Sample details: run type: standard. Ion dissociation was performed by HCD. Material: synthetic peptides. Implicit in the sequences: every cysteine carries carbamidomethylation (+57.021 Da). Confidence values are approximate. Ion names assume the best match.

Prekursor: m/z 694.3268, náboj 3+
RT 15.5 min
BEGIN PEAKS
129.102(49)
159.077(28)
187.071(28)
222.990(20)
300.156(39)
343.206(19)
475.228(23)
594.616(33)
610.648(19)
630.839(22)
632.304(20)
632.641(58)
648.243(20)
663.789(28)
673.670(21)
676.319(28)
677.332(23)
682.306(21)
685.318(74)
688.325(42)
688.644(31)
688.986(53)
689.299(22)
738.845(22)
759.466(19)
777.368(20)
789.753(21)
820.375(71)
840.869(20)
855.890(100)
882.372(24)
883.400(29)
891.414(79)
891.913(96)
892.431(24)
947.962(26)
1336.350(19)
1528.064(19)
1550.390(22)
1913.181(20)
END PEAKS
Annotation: 855.890 y15++; 891.913 y16++ M+1; 891.414 y16++; 820.375 y14++; 129.102 y1-H2O; 688.325 precursor-H2O+++; 300.156 b3; 688.644 precursor-NH3+++; 159.077 a2; 187.071 b2; 947.962 y17++; 475.228 y7++; 632.304 y17+++
Peptide call: GELAASANHGHSPCYPERK
Confidence in the match: probable
Mods: only the fixed ones; Chemical formula: C87H133N29O29S; Calculated monoisotopic mass: 2079.9545 Da; Explained intensity: 47%; Neutral mass: 2079.959 Da